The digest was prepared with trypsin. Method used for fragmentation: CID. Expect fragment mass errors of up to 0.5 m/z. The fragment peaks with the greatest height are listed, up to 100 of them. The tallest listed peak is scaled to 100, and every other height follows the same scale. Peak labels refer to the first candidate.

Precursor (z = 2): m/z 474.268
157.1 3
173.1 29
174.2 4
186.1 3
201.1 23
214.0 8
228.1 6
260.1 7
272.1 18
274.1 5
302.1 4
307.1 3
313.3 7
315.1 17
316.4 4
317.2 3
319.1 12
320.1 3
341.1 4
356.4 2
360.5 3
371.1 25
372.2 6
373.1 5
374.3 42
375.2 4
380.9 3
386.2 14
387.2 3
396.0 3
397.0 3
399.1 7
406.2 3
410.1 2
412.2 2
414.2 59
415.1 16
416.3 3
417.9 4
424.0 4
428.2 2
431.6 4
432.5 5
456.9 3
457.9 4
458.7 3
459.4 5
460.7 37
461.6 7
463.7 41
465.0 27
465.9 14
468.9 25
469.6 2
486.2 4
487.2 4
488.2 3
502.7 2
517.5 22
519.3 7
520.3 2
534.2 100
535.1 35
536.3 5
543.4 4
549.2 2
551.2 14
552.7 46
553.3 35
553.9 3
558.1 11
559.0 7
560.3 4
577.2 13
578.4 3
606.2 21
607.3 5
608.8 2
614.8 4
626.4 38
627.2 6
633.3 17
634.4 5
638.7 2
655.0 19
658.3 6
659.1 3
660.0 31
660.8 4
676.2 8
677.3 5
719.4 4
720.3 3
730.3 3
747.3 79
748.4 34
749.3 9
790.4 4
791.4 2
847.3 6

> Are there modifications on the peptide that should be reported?
No, none.

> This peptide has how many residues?
Peptide length = 8 residues.

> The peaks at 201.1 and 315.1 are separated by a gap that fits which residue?
Taking the difference yields 114.0, in agreement with asparagine (N), residue mass 114.0.

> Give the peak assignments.
y1-H2O 157.1
a2 173.1
b2 201.1
y2 272.1
b3 315.1
y3 371.1
y3 M+1 372.2
y6^2 374.3
a4 386.2
b4 414.2
b4 M+1 415.1
y4 534.2
y4 M+1 535.1
b5-NH3 560.3
b5 577.2
y5 633.3
y5 M+1 634.4
b6-H2O 658.3
b6-H2O M+1 659.1
y6 747.3
y6 M+1 748.4

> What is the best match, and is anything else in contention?
1) SINVYVPR: high